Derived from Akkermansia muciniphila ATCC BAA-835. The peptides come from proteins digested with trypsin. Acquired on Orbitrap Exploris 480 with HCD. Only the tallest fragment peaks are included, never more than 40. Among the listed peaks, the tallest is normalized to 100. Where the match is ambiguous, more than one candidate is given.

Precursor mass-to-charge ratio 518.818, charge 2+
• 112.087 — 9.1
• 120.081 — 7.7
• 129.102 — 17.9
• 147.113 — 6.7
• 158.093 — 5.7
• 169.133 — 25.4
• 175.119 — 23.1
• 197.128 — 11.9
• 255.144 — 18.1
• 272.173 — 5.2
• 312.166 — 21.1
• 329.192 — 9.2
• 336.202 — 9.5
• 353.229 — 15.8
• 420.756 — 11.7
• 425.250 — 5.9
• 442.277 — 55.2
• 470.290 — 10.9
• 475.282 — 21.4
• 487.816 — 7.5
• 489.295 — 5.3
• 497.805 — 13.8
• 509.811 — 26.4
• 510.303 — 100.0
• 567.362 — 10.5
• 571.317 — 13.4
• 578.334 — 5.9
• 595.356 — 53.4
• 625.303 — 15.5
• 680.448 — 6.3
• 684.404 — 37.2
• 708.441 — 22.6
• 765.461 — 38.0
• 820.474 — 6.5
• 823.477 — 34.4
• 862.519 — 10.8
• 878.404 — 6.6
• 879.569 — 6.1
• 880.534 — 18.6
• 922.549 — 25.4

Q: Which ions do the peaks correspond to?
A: imm. R-NH3 = 112.087, y1-NH3 = 158.093, a2 = 169.133, y1 = 175.119, b2 = 197.128, y2-NH3 = 255.144, y2 = 272.173, y3-NH3 = 312.166, y3 = 329.192, b3-NH3 = 336.202, b3 = 353.229, y7++ = 420.756, y4-NH3 = 425.250, y4 = 442.277, y8++ = 470.290, prec-H2O++ = 509.811, prec-NH3++ = 510.303, a5 = 567.362, y5 = 571.317, b5-NH3 = 578.334, b5 = 595.356, a6 = 680.448, y6 = 684.404, b6 = 708.441, b7 = 765.461, y7-NH3 = 823.477, b8 = 862.519, y8-NH3 = 922.549

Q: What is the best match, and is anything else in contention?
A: PVRLEIGPR
Match confidence: 99%

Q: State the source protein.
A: Proline--tRNA ligase (proS, B2UL92), residues 367 to 375.